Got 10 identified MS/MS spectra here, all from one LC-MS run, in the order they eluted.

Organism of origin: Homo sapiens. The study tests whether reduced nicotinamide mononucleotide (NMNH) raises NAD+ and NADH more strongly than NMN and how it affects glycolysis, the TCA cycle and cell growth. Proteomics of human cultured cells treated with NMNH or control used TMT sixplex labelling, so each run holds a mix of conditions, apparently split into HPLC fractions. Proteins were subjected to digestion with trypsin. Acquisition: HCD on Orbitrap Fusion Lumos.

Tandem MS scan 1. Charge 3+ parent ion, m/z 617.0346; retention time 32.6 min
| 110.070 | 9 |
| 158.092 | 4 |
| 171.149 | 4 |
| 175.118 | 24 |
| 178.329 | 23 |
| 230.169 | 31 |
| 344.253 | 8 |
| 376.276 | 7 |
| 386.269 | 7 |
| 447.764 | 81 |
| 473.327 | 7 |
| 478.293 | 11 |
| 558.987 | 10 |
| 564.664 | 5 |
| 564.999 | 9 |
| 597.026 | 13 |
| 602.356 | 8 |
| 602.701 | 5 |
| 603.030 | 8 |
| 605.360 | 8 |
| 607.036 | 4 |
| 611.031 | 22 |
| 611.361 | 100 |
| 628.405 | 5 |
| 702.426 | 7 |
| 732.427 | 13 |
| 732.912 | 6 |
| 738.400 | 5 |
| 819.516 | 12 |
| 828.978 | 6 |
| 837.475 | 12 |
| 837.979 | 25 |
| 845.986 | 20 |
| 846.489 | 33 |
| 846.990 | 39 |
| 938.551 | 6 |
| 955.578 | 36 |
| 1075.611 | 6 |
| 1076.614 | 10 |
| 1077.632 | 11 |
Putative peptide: [TMT6plex]-RLEVLDSTK[TMT6plex]SSR - 90%
Modifications: a TMT 6/10/11-plex tag on the N-terminus and a TMT 6/10/11-plex tag on K9
Precursor mass error: -0.8 ppm
Matched intensity: 58%
Order taken from the database: L2-E3, V4-D6, S7-S11
Peak assignments:
158.092  y1-NH3
175.118  y1
230.169  intact tag
386.269  b1
447.764  y6^2+
478.293  b6^2+
602.356  y9-H2O^2+
611.031  precursor-H2O^3+
611.361  y9^2+
628.405  b3
732.427  y11^2+
828.978  b11-H2O^2+
837.979  b11^2+
938.551  b6-NH3
955.578  b6

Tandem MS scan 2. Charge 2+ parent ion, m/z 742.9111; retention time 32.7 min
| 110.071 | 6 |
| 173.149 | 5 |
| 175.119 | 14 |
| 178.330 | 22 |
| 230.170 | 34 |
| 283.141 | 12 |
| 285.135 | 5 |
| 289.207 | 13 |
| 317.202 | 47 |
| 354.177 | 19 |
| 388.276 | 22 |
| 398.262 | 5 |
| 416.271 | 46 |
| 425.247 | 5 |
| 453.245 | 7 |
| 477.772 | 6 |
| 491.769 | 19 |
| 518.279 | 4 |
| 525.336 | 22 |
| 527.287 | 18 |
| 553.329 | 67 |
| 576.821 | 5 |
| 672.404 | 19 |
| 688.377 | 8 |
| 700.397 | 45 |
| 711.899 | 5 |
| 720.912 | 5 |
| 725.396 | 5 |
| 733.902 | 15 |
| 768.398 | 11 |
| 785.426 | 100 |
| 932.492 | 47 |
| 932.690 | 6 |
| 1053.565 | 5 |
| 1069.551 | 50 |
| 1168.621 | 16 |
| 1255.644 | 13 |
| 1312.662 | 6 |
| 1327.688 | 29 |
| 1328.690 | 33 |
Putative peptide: [TMT6plex]-SVHFPGQAVGTR - 99%
Modifications: a TMT 6/10/11-plex tag on the N-terminus
Precursor mass error: -1.5 ppm
Matched intensity: 83%
Protein: Glutamine--fructose-6-phosphate aminotransferase [isomerizing] 1 (GFPT1, Q06210)
Order taken from the database: G6-Q7, G10-T11
Peak assignments:
110.071  imm. H
175.119  y1
230.170  intact tag
283.141  internal PGQ
285.135  internal HF
289.207  a1
317.202  b1
354.177  internal PGQA
388.276  a2
398.262  b2-H2O
416.271  b2
453.245  internal PGQAV
491.769  b7^2+
518.279  b8-H2O^2+
525.336  a3
527.287  b8^2+
553.329  b3
576.821  b9^2+
672.404  a4
688.377  y7
700.397  b4
733.902  precursor-H2O^2+
768.398  y8-NH3
785.426  y8
932.492  y9
1053.565  b8
1069.551  y10
1168.621  y11

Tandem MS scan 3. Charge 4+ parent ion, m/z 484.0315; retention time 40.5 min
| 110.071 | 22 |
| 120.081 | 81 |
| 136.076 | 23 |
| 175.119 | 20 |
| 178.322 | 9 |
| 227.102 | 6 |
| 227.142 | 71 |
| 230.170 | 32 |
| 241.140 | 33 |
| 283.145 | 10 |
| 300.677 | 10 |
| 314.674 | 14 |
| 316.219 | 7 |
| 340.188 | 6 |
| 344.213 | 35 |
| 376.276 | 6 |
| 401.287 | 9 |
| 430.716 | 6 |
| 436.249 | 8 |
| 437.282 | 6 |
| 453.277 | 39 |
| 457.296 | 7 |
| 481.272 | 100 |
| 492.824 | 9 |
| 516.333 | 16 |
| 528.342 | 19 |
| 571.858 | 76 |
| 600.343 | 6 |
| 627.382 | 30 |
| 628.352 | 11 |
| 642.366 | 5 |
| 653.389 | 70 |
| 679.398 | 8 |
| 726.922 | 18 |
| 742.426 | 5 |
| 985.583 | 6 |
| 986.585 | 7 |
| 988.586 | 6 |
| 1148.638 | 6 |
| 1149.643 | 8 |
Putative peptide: [TMT6plex]-GGHFYSAK[TMT6plex]PEILR - 99%
Modifications: a TMT 6/10/11-plex tag on the N-terminus and a TMT 6/10/11-plex tag on K8
Precursor mass error: -0.9 ppm
Matched intensity: 79%
Protein: DNA mismatch repair protein Msh6 (MSH6, P52701)
Order taken from the database: G1-G2, P9-E10
Peak assignments:
110.071  imm. H
120.081  imm. F
136.076  imm. Y
175.119  y1
227.102  internal PE
230.170  intact tag
241.140  b3^2+
314.674  b4^2+
316.219  a2
340.188  internal PEI
344.213  b2
401.287  y3
430.716  b6-H2O^2+
436.249  b8^3+
453.277  a3
481.272  b3
492.824  y6^2+
516.333  internal SAK[TMT6plex]
528.342  y7^2+
571.858  y8^2+
627.382  y5
653.389  y9^2+
679.398  internal YSAK[TMT6plex]
726.922  y10^2+

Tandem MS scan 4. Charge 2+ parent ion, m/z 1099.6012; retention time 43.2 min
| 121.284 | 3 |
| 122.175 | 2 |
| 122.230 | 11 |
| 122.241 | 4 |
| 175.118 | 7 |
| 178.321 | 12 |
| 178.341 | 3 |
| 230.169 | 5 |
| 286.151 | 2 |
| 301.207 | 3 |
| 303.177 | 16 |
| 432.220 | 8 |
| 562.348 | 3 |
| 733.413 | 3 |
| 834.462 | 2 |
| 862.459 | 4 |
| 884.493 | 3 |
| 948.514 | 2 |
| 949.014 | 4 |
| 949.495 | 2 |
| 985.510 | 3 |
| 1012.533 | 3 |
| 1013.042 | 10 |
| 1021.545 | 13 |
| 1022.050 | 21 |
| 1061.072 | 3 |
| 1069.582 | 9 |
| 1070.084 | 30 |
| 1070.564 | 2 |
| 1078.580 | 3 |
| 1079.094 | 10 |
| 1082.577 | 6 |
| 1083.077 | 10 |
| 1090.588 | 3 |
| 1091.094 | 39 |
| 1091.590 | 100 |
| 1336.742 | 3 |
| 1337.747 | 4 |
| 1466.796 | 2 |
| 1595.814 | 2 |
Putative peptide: [TMT6plex]-AFREEAIK[TMT6plex]FSEEQR - 90%
Modifications: a TMT 6/10/11-plex tag on the N-terminus and a TMT 6/10/11-plex tag on K8
Precursor mass error: -0.8 ppm
Matched intensity: 29%
Protein: X-ray repair cross-complementing protein 5 (XRCC5, P13010)
Order taken from the database: F2-E4, A6-E11
Peak assignments:
175.118  y1
230.169  intact tag
286.151  y2-NH3
301.207  b1
303.177  y2
432.220  y3
733.413  b4
834.462  a5
862.459  b5
948.514  b12^2+
949.014  b12^2+ isotope
949.495  y13^2+
1012.533  b13^2+
1090.588  precursor-H2O^2+
1091.094  precursor-NH3^2+
1336.742  y9
1337.747  y9 isotope

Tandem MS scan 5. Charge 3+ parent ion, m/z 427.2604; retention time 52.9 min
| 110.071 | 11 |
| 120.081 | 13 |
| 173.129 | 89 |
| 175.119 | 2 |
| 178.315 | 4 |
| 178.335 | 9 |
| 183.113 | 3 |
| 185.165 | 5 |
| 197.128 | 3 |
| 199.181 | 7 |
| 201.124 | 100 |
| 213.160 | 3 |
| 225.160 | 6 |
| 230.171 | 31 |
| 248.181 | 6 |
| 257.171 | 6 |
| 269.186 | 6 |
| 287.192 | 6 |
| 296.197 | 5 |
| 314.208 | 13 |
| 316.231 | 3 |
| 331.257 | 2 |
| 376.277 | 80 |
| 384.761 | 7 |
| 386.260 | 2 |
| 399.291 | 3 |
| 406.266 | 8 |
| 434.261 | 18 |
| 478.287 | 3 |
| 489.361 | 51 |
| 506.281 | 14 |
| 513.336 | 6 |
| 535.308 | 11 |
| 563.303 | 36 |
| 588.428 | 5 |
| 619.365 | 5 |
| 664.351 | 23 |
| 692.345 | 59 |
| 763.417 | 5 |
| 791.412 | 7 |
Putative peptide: [TMT6plex]-GFEEVIK[TMT6plex] - 99%
Modifications: a TMT 6/10/11-plex tag on the N-terminus and a TMT 6/10/11-plex tag on K7
Precursor mass error: +0.3 ppm
Matched intensity: 53%
Protein: Mitochondrial import receptor subunit TOM70 (TOMM70, O94826)
Order taken from the database: none
Peak assignments:
120.081  imm. F
185.165  internal VI-CO
213.160  internal VI
230.171  intact tag
287.192  b1
376.277  y1
406.266  a2
434.261  b2
489.361  y2
535.308  a3
563.303  b3
588.428  y3
664.351  a4
692.345  b4
763.417  a5
791.412  b5

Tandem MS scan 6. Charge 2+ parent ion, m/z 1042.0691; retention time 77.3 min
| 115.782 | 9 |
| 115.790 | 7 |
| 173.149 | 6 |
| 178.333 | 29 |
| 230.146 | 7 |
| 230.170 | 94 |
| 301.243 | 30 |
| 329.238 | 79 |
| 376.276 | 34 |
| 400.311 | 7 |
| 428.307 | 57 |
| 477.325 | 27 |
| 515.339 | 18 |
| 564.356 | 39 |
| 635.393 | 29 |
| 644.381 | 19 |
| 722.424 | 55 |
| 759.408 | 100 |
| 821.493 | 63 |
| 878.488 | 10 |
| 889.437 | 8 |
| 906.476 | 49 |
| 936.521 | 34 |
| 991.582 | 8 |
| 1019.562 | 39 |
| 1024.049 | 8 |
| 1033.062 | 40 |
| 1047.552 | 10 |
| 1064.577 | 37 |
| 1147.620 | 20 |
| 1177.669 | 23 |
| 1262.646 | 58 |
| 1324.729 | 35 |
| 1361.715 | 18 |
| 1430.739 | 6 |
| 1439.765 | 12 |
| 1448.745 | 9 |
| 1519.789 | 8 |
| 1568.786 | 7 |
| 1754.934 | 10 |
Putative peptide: [TMT6plex]-VVSEDFLQDVSASTK[TMT6plex] - 99%
Modifications: a TMT 6/10/11-plex tag on the N-terminus and a TMT 6/10/11-plex tag on K15
Precursor mass error: -0.7 ppm
Matched intensity: 91%
Protein: Poly [ADP-ribose] polymerase 1 (PARP1, P09874)
Order taken from the database: none
Peak assignments:
230.170  intact tag
301.243  a1
329.238  b1
376.276  y1
400.311  a2
428.307  b2
477.325  y2
515.339  b3
564.356  y3
635.393  y4
644.381  b4
722.424  y5
759.408  b5
821.493  y6
878.488  a6
906.476  b6
936.521  y7
1019.562  b7
1033.062  precursor-H2O^2+
1047.552  y8-NH3
1064.577  y8
1147.620  b8
1177.669  y9
1262.646  b9
1324.729  y10
1361.715  b10
1430.739  b11-H2O
1439.765  y11
1448.745  b11
1519.789  b12

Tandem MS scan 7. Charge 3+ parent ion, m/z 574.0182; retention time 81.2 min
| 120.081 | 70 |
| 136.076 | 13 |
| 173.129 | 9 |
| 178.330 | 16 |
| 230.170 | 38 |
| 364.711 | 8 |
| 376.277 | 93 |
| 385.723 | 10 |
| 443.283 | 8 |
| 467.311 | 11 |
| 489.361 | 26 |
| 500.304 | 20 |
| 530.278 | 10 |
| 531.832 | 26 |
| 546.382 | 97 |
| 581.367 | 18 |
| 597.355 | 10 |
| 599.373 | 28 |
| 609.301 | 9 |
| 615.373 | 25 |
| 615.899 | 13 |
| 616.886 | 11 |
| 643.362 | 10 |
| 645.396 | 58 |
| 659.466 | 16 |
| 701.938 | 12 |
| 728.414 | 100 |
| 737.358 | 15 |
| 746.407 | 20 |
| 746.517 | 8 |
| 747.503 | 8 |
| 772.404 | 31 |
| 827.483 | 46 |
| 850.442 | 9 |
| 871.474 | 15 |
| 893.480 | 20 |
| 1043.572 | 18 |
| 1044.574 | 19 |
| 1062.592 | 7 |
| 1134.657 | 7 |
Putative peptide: [TMT6plex]-NVGVEVFSLGIK[TMT6plex] - 99%
Modifications: a TMT 6/10/11-plex tag on the N-terminus and a TMT 6/10/11-plex tag on K12
Precursor mass error: -0.5 ppm
Matched intensity: 61%
Protein: Collagen alpha-1(XII) chain (COL12A1, Q99715)
Order taken from the database: N1-V2, F7-S8
Peak assignments:
120.081  imm. F
230.170  intact tag
376.277  y1
443.283  b2
489.361  y2
500.304  b3
546.382  y3
581.367  b4-H2O
599.373  b4
659.466  y4
728.414  b5
827.483  b6
1043.572  b8-H2O
1044.574  b8-H2O isotope

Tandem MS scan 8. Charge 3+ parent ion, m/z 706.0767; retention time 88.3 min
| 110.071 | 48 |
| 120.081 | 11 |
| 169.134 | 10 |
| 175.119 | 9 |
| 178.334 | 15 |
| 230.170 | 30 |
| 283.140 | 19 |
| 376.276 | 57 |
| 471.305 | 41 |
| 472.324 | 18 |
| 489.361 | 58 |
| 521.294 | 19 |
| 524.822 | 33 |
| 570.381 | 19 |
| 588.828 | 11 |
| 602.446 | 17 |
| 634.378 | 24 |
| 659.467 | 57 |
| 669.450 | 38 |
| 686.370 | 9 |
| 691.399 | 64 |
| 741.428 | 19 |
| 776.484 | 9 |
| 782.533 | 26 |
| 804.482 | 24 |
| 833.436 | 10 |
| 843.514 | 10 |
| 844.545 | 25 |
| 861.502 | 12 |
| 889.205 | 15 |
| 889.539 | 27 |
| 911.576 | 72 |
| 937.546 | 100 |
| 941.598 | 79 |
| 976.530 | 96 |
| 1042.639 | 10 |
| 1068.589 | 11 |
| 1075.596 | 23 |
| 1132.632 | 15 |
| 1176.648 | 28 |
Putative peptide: [TMT6plex]-LQVVLEHMPVGPDAILR - 99%
Modifications: a TMT 6/10/11-plex tag on the N-terminus
Precursor mass error: +0.3 ppm
Matched intensity: 35%
Protein: Large proline-rich protein BAG6 (BAG6, P46379)
Order taken from the database: L1-V3, P9-V10, G11-D13, A14-L16
Peak assignments:
110.071  imm. H
175.119  y1
230.170  intact tag
472.324  y4
524.822  b7^2+
570.381  b3
669.450  b4
741.428  y7
782.533  b5
911.576  b6
937.546  y9
1068.589  y10
Looks chimeric with: [TMT6plex]-GFSIGIGDVTPGQGLLK[TMT6plex]/3 at m/z 706.42, with y1 376.276, y2 489.361, b3 521.294, y3 602.446, b4 634.378, y4 659.467, b5 691.399, b6 804.482, y6 844.545, b7 861.502, y7 941.598, b8 976.530, y8 1042.639, b9 1075.596, b10 1176.648

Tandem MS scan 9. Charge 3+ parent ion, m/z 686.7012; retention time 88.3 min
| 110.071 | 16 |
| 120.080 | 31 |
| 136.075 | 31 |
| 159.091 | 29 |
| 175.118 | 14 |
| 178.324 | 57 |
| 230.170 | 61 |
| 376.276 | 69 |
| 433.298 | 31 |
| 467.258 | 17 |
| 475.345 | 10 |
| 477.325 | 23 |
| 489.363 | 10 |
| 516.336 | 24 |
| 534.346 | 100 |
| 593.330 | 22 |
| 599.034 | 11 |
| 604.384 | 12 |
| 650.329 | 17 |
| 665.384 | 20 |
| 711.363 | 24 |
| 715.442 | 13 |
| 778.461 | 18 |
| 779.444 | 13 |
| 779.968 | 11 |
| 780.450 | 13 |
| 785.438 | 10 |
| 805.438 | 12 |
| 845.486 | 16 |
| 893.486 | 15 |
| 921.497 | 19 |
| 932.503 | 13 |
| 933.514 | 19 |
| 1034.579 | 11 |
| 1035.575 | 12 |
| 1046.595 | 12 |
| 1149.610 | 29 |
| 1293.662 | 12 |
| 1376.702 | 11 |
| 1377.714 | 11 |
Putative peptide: [Acetyl]-GDVK[TMT6plex]NFLYAWC[Carbamidomethyl]GK[TMT6plex] - 90%
Modifications: acetylation on the N-terminus, a TMT 6/10/11-plex tag on K4, carbamidomethylation on C11 and a TMT 6/10/11-plex tag on K13
Precursor mass error: +0.4 ppm
Matched intensity: 33%
Protein: ATP-dependent RNA helicase A (DHX9, Q08211)
Order taken from the database: G1-N5, L7-W10
Peak assignments:
120.080  imm. F
136.075  imm. Y
159.091  imm. W
230.170  intact tag
376.276  y1
433.298  y2
593.330  y3
785.438  b5
932.503  b6

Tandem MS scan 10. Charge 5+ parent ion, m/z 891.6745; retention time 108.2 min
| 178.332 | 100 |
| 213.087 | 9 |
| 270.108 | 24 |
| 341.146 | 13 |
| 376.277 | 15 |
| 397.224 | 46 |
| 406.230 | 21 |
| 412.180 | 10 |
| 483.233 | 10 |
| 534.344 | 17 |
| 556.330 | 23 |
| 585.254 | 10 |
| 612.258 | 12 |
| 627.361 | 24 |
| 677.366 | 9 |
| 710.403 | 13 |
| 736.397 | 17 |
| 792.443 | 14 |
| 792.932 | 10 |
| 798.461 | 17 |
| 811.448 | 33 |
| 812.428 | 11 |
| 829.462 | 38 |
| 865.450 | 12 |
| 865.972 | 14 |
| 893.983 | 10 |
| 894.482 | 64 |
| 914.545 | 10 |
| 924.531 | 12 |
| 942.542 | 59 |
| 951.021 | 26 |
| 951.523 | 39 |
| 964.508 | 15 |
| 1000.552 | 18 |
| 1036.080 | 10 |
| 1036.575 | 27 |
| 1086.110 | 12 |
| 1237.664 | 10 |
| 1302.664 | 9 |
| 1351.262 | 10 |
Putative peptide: [TMT6plex]-TGPAATTLPDGAAAESLVESSEVAVIGFFK[TMT6plex]DVESDSAK[TMT6plex] - 90%
Modifications: a TMT 6/10/11-plex tag on the N-terminus, a TMT 6/10/11-plex tag on K30 and a TMT 6/10/11-plex tag on K38
Precursor mass error: +0.0 ppm
Matched intensity: 62%
Protein: Protein disulfide-isomerase (P4HB, P07237)
Order taken from the database: T1-A4, P9-V23, F29-D31, S34-D35, S36-A37
Peak assignments:
213.087  internal PD
270.108  internal PDG
341.146  internal PDGA
376.277  y1
412.180  internal PDGAA
534.344  y3
556.330  b4
627.361  b5
710.403  b6-H2O
736.397  y5
792.443  y10^2+
811.448  b7-H2O
829.462  b7
865.450  y6
865.972  y11^2+
894.482  y12^2+
914.545  a8
924.531  b8-H2O
942.542  b8
951.021  y13^2+
951.523  y13^2+ isotope
964.508  y7
1000.552  y14^2+
1036.080  y15^2+